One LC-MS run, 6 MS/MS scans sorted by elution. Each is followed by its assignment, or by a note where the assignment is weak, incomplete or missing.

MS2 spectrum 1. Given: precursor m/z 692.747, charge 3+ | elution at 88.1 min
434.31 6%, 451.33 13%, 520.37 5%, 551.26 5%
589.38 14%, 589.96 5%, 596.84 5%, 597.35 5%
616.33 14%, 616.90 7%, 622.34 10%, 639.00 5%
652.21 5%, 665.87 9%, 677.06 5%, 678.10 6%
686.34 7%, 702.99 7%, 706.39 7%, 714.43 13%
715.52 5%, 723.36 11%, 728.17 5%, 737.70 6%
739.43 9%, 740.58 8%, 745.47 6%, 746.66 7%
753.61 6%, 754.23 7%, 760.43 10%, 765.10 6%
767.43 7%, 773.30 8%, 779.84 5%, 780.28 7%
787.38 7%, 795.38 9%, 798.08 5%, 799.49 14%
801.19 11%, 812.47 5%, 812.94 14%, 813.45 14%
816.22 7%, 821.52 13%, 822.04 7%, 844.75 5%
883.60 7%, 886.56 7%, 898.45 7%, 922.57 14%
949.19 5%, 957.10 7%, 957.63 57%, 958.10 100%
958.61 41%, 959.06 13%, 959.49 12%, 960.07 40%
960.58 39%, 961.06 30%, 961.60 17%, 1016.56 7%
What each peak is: y1 (451.33), y2 (883.60), y4^2 (589.38), y5^2 (639.00), y8^2 (821.52), b2 (597.35), b4 (799.49), b5 (898.45), b8^2 (812.94)
Putative peptide: [TMTpro]-EYAMVFFK[TMTpro]K[TMTpro] with an M+1 precursor
Match confidence: 0.80
Other possibilities: another sequence or form, 0.20

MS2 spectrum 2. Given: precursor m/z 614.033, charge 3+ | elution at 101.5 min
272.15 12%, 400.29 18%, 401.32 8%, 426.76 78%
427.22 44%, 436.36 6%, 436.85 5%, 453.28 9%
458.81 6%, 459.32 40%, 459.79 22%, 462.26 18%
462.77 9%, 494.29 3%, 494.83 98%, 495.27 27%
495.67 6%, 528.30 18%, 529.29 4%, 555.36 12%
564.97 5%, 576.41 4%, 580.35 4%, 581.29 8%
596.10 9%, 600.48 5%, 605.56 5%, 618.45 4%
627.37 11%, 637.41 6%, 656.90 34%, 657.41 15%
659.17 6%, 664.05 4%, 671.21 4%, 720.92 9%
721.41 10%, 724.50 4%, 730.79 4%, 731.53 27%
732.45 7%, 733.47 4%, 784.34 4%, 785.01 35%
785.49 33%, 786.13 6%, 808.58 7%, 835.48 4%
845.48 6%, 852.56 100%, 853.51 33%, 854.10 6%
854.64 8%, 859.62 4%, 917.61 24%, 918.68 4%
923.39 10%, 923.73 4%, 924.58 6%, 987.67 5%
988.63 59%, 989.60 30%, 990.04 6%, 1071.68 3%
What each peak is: y2 (272.15), y3 (400.29), y4 (528.30), y5 (627.37), y7 (852.56), y7^2 (426.76), y8 (923.39), y8^2 (462.26), y9^2 (555.36), b3 (618.45), b4 (731.53), b5 (917.61), b5^2 (459.32), b6 (988.63), b6^2 (494.83), b9^2 (656.90), b10^2 (721.41), b11^2 (785.01), y7-NH3 (835.48), b3-H2O (600.48), y4 M+1 (529.29), b4 M+1 (732.45), y7 M+1 (853.51), b5 M+1 (918.68), b6 M+1 (989.60)
Putative peptide: [TMTpro]-LLSLWAPQVQQPR
Match confidence: 0.99
Formula: C79[13C]7H139N21[15N]2O21; Order not shown by the fragments: L1-S3, P7-Q8, P12-R13

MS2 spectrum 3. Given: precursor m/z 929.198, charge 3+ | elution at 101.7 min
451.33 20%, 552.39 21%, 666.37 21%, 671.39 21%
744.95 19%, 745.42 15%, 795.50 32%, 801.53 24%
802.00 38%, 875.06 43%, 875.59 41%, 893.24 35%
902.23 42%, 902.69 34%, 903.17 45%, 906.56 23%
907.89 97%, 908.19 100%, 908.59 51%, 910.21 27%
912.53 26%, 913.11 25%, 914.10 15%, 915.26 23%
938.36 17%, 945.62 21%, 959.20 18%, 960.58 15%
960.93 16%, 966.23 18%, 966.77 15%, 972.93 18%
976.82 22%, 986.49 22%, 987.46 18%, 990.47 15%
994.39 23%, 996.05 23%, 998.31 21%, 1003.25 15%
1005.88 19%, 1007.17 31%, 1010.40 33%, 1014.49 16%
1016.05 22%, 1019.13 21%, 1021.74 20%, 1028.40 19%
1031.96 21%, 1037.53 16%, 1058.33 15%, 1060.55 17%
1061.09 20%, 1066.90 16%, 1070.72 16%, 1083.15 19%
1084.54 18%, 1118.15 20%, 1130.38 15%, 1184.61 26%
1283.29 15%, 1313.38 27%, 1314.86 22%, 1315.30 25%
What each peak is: y1 (451.33), y2 (552.39), y3 (666.37), y4 (795.50), y6 (1037.53), y7 (1184.61), b6^2 (671.39), b7^2 (744.95), b8^2 (801.53), b9^2 (875.06), b11^2 (996.05), b12^2 (1060.55), y5-H2O (906.56)
Putative peptide: [TMTpro]-FNK[TMTpro]PFVFLM[Oxidation]IEQ[Deamidated]NTK[TMTpro]
Match confidence: 0.95
Formula: C112[13C]21H208N22[15N]6O33S; Order not shown by the fragments: F1-V6, I10-E11

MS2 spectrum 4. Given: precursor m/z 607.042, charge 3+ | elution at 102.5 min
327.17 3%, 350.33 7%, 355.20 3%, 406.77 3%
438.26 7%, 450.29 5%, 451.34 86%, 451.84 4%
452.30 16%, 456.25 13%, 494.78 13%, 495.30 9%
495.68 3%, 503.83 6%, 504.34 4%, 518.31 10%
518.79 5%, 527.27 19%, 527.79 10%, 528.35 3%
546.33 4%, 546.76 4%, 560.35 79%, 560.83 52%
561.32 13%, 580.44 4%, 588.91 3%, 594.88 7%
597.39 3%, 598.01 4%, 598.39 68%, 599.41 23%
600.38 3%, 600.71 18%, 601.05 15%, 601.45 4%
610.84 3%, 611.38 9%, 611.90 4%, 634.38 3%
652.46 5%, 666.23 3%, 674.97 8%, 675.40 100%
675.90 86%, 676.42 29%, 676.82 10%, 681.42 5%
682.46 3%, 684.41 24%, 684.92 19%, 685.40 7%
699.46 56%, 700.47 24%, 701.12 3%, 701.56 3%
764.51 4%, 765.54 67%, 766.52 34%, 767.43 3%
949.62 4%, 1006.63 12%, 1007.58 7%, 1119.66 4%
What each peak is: y1 (451.34), y2 (598.39), y3 (699.46), y3^2 (350.33), y4^2 (406.77), y7^2 (527.27), b3 (652.46), b4 (765.54), b6 (949.62), b7 (1006.63), b7^2 (503.83), b8 (1119.66), b8^2 (560.35), b9^2 (610.84), b10^2 (684.41), y2-H2O (580.44), y3-H2O (681.42), y7-H2O^2 (518.31), b3-H2O (634.38), b7-H2O^2 (494.78), b10-H2O^2 (675.40), precursor-H2O^3 (600.71), y2 M+1 (599.41), y3 M+1 (700.47), b4 M+1 (766.52), b7 M+1 (1007.58)
Putative peptide: [TMTpro]-VTFLPSGITFK[TMTpro] with an M+1 precursor
Match confidence: 0.99
Formula: C75[13C]14H142N14[15N]4O21; Order not shown by the fragments: V1-F3, P5-S6

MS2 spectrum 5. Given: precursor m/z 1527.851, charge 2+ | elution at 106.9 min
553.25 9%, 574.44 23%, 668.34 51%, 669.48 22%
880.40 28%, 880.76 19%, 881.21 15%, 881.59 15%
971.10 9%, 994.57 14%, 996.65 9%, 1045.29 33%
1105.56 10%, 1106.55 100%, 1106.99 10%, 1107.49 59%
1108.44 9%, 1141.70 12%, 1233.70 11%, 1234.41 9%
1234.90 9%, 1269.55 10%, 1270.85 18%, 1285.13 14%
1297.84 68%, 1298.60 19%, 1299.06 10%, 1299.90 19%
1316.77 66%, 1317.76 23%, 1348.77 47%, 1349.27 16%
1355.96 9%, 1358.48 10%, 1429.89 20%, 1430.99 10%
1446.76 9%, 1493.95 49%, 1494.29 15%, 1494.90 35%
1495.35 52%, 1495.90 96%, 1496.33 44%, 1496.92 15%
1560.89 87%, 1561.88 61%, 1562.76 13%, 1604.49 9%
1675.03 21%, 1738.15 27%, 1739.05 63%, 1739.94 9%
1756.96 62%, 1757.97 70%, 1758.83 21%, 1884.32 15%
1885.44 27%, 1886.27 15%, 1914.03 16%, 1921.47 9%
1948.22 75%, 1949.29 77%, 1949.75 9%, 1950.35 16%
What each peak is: y3 (668.34), y5 (880.40), y7 (1106.55), y9 (1316.77), y11 (1560.89), y13 (1756.96), b3 (574.44), b6 (881.59), b7 (994.57), b8 (1141.70), b10 (1297.84), b12 (1493.95), b14 (1738.15), b16 (1948.22), y10-NH3 (1446.76), y3 M+1 (669.48), y9 M+1 (1317.76), y11 M+1 (1561.88), y13 M+1 (1757.97), b16 M+1 (1949.29)
Putative peptide: [TMTpro]-AVVHGILM[Oxidation]GVPVPFPIPEPDGC[Carbamidomethyl]K[TMTpro] with an M+1 precursor
Match confidence: 0.90
Formula: C128[13C]14H227N29[15N]4O36S2; Order not shown by the fragments: A1-V3, H4-I6, G9-V10, P11-V12, P13-F14, P15-I16, P17-E18, P19-D20, G21-K23

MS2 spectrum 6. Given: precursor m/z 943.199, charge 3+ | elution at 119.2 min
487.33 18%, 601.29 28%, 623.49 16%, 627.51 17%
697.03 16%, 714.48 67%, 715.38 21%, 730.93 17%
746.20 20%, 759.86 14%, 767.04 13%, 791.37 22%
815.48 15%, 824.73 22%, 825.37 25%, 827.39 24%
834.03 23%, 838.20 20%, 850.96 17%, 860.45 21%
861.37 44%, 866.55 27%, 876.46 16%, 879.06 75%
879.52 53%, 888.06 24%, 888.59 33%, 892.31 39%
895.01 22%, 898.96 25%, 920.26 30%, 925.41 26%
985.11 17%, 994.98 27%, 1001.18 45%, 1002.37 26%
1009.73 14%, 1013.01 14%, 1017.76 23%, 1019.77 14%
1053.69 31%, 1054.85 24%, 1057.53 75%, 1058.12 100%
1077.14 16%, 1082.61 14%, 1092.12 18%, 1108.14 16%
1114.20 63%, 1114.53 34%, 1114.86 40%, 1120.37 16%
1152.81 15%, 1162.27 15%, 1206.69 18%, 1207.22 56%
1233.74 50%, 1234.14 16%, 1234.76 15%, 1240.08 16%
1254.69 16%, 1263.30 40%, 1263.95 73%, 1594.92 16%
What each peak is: y4 (487.33), y5 (601.29), y6 (714.48), y7 (827.39), y9 (1053.69), y10 (1152.81), y11^2 (627.51), y14 (1594.92), b4 (791.37), b8 (1233.74), b13^2 (888.06), b15^2 (1001.18), b16^2 (1057.53), b17^2 (1114.20), b19^2 (1206.69), b20^2 (1263.30), b13-H2O^2 (879.06), b18-H2O^2 (1162.27), y6 M+1 (715.38), y9 M+1 (1054.85)
Putative peptide: [TMTpro]-IPEFLSELPEDTVLLLLNAIHF
Match confidence: 0.90
Formula: C128[13C]7H212N26[15N]2O37; Order not shown by the fragments: I1-F4, L5-L8, P9-D11, H21-F22

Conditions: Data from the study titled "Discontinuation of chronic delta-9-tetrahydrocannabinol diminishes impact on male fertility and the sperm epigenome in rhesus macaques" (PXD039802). Species sampled: Macaca mulatta. Experimental condition: run type: fraction series; material: seminal fluid; mixed conditions: pre-THC, moderate THC, heavy THC and post-discontinuation samples plus pooled reference. Enzymatic digestion was performed using trypsin. Acquisition was done on Orbitrap Fusion. Fragments were measured at unit resolution, so match them within 0.5 m/z.